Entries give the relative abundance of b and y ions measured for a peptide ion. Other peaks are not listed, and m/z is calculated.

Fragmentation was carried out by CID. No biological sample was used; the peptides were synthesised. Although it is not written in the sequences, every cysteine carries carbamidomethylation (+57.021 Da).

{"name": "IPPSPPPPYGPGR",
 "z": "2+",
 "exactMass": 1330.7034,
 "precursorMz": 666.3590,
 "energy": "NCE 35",
 "msms": [[609.817, 10000, "y12^2"], [1121.574, 3645, "y11"], [469.248, 3386, "y9^2"], [937.489, 2939, "y9"], [561.291, 1919, "y11^2"], [395.229, 1050, "b4"], [840.436, 461, "y8"], [211.144, 406, "b2"], [372.195, 247, "y7^2"], [1024.521, 242, "y10"], [492.282, 232, "b5"], [743.383, 200, "y7"], [646.331, 111, "y6"], [512.764, 75, "y10^2"], [308.197, 71, "b3"], [386.215, 54, "y4"], [420.722, 52, "y8^2"], [946.503, 45, "b9"], [589.334, 31, "b6"], [1157.599, 27, "b12"], [686.387, 27, "b7"], [1218.627, 21, "y12"], [329.193, 16, "y3"], [783.440, 14, "b8"], [1003.525, 13, "b10"], [549.278, 12, "y5"], [232.140, 2, "y2"]]}

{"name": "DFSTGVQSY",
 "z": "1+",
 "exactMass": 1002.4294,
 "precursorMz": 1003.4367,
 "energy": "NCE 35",
 "msms": [[822.363, 10000, "b8"], [607.272, 8687, "b6"], [735.331, 6421, "b7"], [741.341, 5928, "y7"], [654.309, 5400, "y6"], [397.172, 2942, "y3"], [553.262, 2443, "y5"], [508.204, 1012, "b5"], [496.240, 522, "y4"], [888.410, 262, "y8"], [451.182, 148, "b4"], [350.135, 93, "b3"]]}

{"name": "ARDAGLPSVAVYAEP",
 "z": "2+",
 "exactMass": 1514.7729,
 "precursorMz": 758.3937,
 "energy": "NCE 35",
 "msms": [[700.862, 10000, "b14^2"], [1037.574, 1589, "b11"], [584.315, 1267, "b6"], [636.341, 951, "b13^2"], [932.472, 739, "y9"], [1271.674, 717, "b13"], [867.468, 670, "b9"], [1400.717, 659, "b14"], [1200.637, 504, "b12"], [600.822, 426, "b12^2"], [938.505, 390, "b10"], [578.282, 322, "y5"], [479.214, 279, "y4"], [649.319, 196, "y6"], [1288.642, 165, "y13"], [1045.556, 97, "y10"], [519.291, 96, "b11^2"], [471.231, 74, "b5"], [768.400, 69, "b8"], [316.150, 58, "y3"], [681.368, 54, "b7"], [835.420, 51, "y8"], [1102.578, 39, "y11"], [245.113, 35, "y2"], [228.146, 33, "b2"], [343.172, 28, "b3"], [1173.615, 26, "y12"], [434.238, 14, "b9^2"], [469.756, 14, "b10^2"], [341.188, 10, "b7^2"], [414.210, 9, "b4"]]}

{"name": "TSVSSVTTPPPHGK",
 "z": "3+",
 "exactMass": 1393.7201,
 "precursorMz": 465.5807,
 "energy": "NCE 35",
 "msms": [[603.828, 10000, "y12^2"], [316.679, 7671, "y6^2"], [554.293, 6240, "y11^2"], [632.352, 5898, "y6"], [510.777, 2249, "y10^2"], [189.087, 2231, "b2"], [647.344, 2103, "y13^2"], [367.203, 2081, "y7^2"], [535.299, 1549, "y5"], [375.187, 1460, "b4"], [438.246, 1222, "y4"], [417.727, 862, "y8^2"], [733.399, 676, "y7"], [624.815, 606, "b13^2"], [147.113, 492, "y1"], [561.288, 448, "b6"], [288.155, 352, "b3"], [662.336, 349, "b7"], [834.447, 300, "y8"], [204.134, 295, "y2"], [341.193, 282, "y3"], [596.304, 272, "b12^2"], [763.383, 268, "b8"], [268.153, 178, "y5^2"], [171.100, 153, "y3^2"], [1020.547, 50, "y10"], [860.436, 29, "b9"], [1107.579, 15, "y11"], [933.515, 14, "y9"]]}

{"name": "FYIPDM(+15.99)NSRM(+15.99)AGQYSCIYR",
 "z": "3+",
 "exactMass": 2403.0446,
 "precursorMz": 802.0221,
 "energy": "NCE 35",
 "msms": [[783.338, 10000, "b6"], [311.139, 7021, "b2"], [424.223, 2663, "b3"], [772.337, 2309, "b13^2"], [708.308, 1588, "b12^2"], [679.797, 1587, "b11^2"], [710.827, 1137, "y11^2"], [861.392, 1014, "y6"], [884.882, 1014, "y14^2"], [942.395, 851, "y15^2"], [1046.472, 844, "y8"], [754.343, 843, "y12^2"], [644.278, 792, "b10^2"], [853.869, 661, "b14^2"], [989.451, 621, "y7"], [1128.995, 543, "y18^2"], [1033.942, 539, "b17^2"], [897.381, 527, "b7"], [897.385, 527, "b15^2"], [611.297, 505, "y4"], [636.303, 487, "b5"], [338.182, 487, "y2"], [977.400, 466, "b16^2"], [811.364, 442, "y13^2"], [1115.474, 438, "b18^2"], [632.776, 355, "y10^2"], [495.229, 318, "y7^2"], [559.258, 316, "y9^2"], [431.200, 297, "y6^2"], [1117.510, 262, "y9"], [1358.587, 260, "b11"], [521.276, 218, "b4"], [984.413, 173, "b8"], [1287.550, 168, "b10"], [451.266, 139, "y3"], [306.152, 102, "y4^2"], [226.137, 86, "y3^2"], [1264.545, 51, "y10"], [1415.608, 35, "b12"], [349.668, 26, "y5^2"]]}

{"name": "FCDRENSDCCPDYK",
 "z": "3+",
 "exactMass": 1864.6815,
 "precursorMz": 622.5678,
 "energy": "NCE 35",
 "msms": [[779.798, 10000, "y12^2"], [778.764, 4705, "b12^2"], [859.814, 4458, "y13^2"], [860.295, 4458, "b13^2"], [842.317, 4172, "y6"], [512.693, 4045, "b8^2"], [310.176, 3801, "y2"], [522.256, 3784, "y4"], [682.286, 2808, "y5"], [957.344, 1449, "y7"], [308.106, 1389, "b2"], [592.708, 1301, "b9^2"], [822.320, 1046, "b6"], [455.180, 988, "b7^2"], [1024.379, 956, "b8"], [423.133, 804, "b3"], [579.234, 804, "b4"], [672.724, 750, "b10^2"], [722.285, 721, "y11^2"], [909.352, 674, "b7"], [1184.410, 635, "b9"], [341.647, 582, "y5^2"], [411.664, 564, "b6^2"], [708.277, 560, "b5"], [421.662, 554, "y6^2"], [479.176, 547, "y7^2"], [1044.376, 505, "y8"], [213.105, 418, "y3^2"], [261.632, 289, "y4^2"], [425.203, 224, "y3"], [1344.440, 208, "b10"], [644.234, 146, "y10^2"], [290.121, 132, "b4^2"], [721.250, 94, "b11^2"], [1158.419, 67, "y9"]]}

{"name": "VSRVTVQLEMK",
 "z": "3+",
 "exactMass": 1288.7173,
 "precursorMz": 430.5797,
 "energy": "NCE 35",
 "msms": [[595.832, 10000, "y10^2"], [648.339, 8877, "y5"], [520.280, 8525, "y4"], [385.730, 4878, "b7^2"], [543.325, 4617, "b5"], [642.393, 3521, "b6"], [278.153, 2949, "y2"], [552.316, 2632, "y9^2"], [321.700, 2493, "b6^2"], [324.673, 1835, "y5^2"], [407.196, 1801, "y3"], [442.272, 1377, "b8^2"], [442.277, 1377, "b4"], [506.793, 1282, "b9^2"], [424.731, 1255, "y7^2"], [374.207, 1115, "y6^2"], [272.166, 1096, "b5^2"], [260.644, 837, "y4^2"], [747.407, 813, "y6"], [770.452, 723, "b7"], [343.209, 687, "b3"], [147.113, 585, "y1"], [572.313, 486, "b10^2"], [187.108, 345, "b2"], [474.265, 278, "y8^2"], [1012.579, 129, "b9"], [848.455, 91, "y7"], [221.642, 87, "b4^2"], [172.108, 71, "b3^2"], [883.536, 57, "b8"], [204.102, 37, "y3^2"], [139.580, 34, "y2^2"]]}

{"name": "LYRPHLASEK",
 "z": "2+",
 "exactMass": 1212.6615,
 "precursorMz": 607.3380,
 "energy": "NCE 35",
 "msms": [[781.420, 10000, "y7"], [851.489, 7314, "b7"], [1067.563, 7031, "b9"], [433.256, 6436, "b3"], [780.452, 5205, "b6"], [434.225, 4893, "y4"], [667.367, 4353, "b5"], [363.187, 3911, "y3"], [547.309, 3752, "y5"], [550.796, 3169, "y9^2"], [534.285, 2505, "b9^2"], [426.248, 2384, "b7^2"], [938.521, 2317, "b8"], [469.764, 1606, "b8^2"], [276.155, 1233, "y2"], [391.214, 1233, "y7^2"], [530.309, 1230, "b4"], [469.264, 1171, "y8^2"], [390.729, 1158, "b6^2"], [684.367, 750, "y6"], [937.521, 729, "y8"], [277.155, 494, "b2"], [334.187, 341, "b5^2"], [274.158, 101, "y5^2"]]}